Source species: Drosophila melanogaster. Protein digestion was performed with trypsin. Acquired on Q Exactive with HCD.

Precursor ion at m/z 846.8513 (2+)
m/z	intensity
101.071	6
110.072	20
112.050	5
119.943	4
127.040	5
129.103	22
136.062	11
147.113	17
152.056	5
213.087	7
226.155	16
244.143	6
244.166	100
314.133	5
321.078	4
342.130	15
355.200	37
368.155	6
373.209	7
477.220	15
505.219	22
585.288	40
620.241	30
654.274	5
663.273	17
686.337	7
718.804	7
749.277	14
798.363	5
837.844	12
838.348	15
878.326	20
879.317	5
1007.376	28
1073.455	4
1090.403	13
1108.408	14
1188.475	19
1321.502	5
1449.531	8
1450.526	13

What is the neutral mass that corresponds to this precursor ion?
1691.688 Da, found by subtracting 1.00728 from the m/z and multiplying the difference by 2.

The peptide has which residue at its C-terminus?
K = lysine.

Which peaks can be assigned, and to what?
y1 147.113
y2 244.166
y3 373.209
y5 585.288
y6 686.337
y9 1073.455
y10 1188.475
y11++ 663.273
b3 368.155
b4 505.219
b5 620.241
b6 749.277
b7 878.326
b8 1007.376
b9 1108.408
b12 1449.531
y1-H2O 129.103
y2-H2O 226.155
y3-H2O 355.200
y7-NH3 798.363
y11-H2O++ 654.274
y12-NH3++ 718.804
b9-H2O 1090.403
a4 477.220
parent-H2O++ 837.844
parent-NH3++ 838.348
internal PD 213.087
internal TPD 314.133
internal PDE 342.130
imm Q 101.071
imm H 110.072
b12 13C 1450.526

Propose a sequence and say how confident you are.
[-17.0265]-QQQHDEEETPDEPK
How sure: confident